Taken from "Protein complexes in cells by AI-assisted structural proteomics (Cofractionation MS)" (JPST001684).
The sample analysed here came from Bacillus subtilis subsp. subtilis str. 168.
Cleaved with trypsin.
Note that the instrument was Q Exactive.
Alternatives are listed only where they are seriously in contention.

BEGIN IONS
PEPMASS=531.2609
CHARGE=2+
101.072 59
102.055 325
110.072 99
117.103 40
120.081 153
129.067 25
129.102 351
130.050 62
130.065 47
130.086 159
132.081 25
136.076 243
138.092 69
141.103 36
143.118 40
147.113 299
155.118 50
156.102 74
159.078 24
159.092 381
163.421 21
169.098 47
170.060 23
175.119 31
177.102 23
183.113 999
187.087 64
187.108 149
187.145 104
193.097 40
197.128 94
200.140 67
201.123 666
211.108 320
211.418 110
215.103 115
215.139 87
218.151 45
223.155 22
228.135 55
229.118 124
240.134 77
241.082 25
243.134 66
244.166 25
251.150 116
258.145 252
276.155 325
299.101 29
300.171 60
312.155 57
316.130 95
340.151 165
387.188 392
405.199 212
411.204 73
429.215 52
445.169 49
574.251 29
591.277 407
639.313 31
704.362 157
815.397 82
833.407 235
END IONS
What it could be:
1) EVELWEEK: 99%
Modifications: none | Calculated mass: 1060.5077 Da | Matched intensity: 61% | Backbone bonds with an ion: 6 of 7 | Taxon: Bacillus subtilis | Order not shown by the fragments: E1-V2
Marked peaks:
a1	102.055
y1-H2O	129.102
y1-NH3	130.086
y1	147.113
imm W	159.092
a2	201.123
b2-H2O	211.108
int(EL-CO)	215.139
b2	229.118
int(EL)	243.134
y2-H2O	258.145
y2	276.155
int(LW)	300.171
int(WE)	316.130
b3-H2O	340.151
y3-H2O	387.188
y3	405.199
int(ELW-H2O)	411.204
int(ELW)	429.215
int(WEE)	445.169
y4-NH3	574.251
y4	591.277
b5-H2O	639.313
y5	704.362
y6-H2O	815.397
y6	833.407